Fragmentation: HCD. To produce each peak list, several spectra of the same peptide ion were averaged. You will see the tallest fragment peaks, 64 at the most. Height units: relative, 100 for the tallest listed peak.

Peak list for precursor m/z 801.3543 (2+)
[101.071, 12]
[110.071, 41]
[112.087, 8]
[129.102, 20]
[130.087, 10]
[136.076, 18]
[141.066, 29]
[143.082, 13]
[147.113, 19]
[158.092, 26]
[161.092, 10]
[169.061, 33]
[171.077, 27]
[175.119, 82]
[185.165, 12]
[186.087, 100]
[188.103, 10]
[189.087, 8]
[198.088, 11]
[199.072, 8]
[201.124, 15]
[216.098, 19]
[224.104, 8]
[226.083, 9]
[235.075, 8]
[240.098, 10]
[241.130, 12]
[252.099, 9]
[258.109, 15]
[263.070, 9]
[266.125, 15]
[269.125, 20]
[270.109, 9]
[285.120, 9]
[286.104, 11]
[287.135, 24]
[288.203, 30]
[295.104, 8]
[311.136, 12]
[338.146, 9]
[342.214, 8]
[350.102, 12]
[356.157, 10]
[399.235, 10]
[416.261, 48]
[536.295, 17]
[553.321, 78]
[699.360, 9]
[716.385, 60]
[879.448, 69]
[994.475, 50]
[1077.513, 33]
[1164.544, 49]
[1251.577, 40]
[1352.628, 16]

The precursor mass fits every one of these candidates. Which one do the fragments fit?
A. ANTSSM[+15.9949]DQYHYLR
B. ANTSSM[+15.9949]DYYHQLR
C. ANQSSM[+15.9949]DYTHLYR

Choice B, ANTSSM[+15.9949]DYYHQLR.

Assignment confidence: very strong, 99%
Marked peaks: Q immonium (101.071) | H immonium (110.071) | R-NH3 immonium (112.087) | Y immonium (136.076) | a2 (158.092) | internal-TS-CO (161.092) | b2-NH3 (169.061) | internal-TS-H2O (171.077) | y1 (175.119) | b2 (186.087) | internal-NT-CO (188.103) | internal-TS (189.087) | internal-NT-H2O (198.088) | internal-NT (216.098) | internal-SM[+15.9949] (235.075) | internal-M[+15.9949]D (263.070) | internal-HQ (266.125) | b3-H2O (269.125) | b3-NH3 (270.109) | b3 (287.135) | y2 (288.203) | internal-SM[+15.9949]D (350.102) | b4-H2O (356.157) | y3-NH3 (399.235) | y3 (416.261) | y4-NH3 (536.295) | y4 (553.321) | y5-NH3 (699.360) | y5 (716.385) | y6 (879.448) | y7 (994.475) | y8-CH4SO (1077.513) | y9-CH4SO (1164.544) | y10-CH4SO (1251.577) | y11-CH4SO (1352.628)